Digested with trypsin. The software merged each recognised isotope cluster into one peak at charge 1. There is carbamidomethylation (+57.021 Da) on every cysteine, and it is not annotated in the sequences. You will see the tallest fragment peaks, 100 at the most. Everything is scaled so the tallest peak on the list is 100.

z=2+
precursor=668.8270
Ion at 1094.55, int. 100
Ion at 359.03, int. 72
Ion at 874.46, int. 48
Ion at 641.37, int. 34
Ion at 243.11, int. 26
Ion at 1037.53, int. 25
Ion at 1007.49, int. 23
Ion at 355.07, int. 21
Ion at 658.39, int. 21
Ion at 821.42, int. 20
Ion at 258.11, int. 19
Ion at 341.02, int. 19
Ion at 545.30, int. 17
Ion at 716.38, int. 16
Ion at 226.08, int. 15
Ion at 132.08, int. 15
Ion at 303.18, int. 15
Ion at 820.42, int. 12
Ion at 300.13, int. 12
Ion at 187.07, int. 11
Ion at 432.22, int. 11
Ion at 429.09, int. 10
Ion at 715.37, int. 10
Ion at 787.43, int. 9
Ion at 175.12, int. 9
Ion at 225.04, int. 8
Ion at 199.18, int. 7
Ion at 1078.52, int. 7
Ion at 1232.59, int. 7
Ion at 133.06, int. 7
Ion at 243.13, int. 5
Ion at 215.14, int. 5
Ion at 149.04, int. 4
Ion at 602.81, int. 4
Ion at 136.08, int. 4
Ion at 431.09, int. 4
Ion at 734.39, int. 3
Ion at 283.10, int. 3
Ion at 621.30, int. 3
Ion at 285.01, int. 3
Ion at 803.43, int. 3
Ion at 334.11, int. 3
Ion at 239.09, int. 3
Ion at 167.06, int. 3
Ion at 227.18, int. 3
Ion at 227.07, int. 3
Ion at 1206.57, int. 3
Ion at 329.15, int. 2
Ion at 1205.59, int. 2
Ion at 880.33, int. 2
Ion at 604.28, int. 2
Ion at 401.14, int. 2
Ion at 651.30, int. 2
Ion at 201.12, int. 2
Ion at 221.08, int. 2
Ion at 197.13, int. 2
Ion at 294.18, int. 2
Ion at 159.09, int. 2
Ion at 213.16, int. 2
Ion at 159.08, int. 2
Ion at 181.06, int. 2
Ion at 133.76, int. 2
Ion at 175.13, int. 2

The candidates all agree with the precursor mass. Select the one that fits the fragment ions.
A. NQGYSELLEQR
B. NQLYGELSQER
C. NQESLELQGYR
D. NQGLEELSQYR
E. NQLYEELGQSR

NQGYSELLEQR, candidate A. How many b and y ions match? 11 for A, 4 for B, 3 for C, 5 for D and 3 for E.

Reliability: 99%
What each peak is: 136.08 -> immonium Y | 175.12 -> y1 | 199.18 -> int(LL-CO) | 215.14 -> int(EL-CO) | 226.08 -> b2-NH3 | 227.18 -> int(LL) | 243.11 -> b2 | 243.13 -> int(EL) | 258.11 -> int(EQ) | 283.10 -> b3-NH3 | 300.13 -> b3 | 303.18 -> y2 | 432.22 -> y3 | 545.30 -> y4 | 602.81 -> y10-H2O 2+ | 658.39 -> y5 | 787.43 -> y6 | 874.46 -> y7 | 1037.53 -> y8 | 1094.55 -> y9 | 1205.59 -> y10-NH3